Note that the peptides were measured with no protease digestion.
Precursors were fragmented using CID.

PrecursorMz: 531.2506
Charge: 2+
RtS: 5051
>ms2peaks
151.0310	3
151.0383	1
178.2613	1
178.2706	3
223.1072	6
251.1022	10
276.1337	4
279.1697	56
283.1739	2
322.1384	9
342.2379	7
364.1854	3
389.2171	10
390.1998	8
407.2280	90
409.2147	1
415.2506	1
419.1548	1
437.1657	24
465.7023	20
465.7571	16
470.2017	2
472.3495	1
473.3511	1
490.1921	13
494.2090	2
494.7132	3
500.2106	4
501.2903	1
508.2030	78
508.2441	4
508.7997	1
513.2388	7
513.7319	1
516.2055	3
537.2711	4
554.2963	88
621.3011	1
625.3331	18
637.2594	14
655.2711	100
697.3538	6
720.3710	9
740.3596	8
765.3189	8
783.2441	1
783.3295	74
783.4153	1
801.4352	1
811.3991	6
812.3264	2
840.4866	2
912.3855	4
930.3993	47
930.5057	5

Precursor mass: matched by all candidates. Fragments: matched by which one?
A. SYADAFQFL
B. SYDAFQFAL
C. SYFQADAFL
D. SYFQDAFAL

SYADAFQFL, labeled A.

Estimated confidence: 99%
Peak labels: 223.1072 [a2], 251.1022 [b2], 276.1337 [int(FQ)], 279.1697 [y2], 322.1384 [b3], 389.2171 [y3-H2O], 390.1998 [y3-NH3], 407.2280 [y3], 419.1548 [b4-H2O], 437.1657 [b4], 490.1921 [b5-H2O], 508.2030 [b5], 537.2711 [y4-NH3], 554.2963 [y4], 625.3331 [y5], 637.2594 [b6-H2O], 655.2711 [b6], 740.3596 [y6], 765.3189 [b7-H2O], 783.3295 [b7], 811.3991 [y7], 912.3855 [b8-H2O], 930.3993 [b8]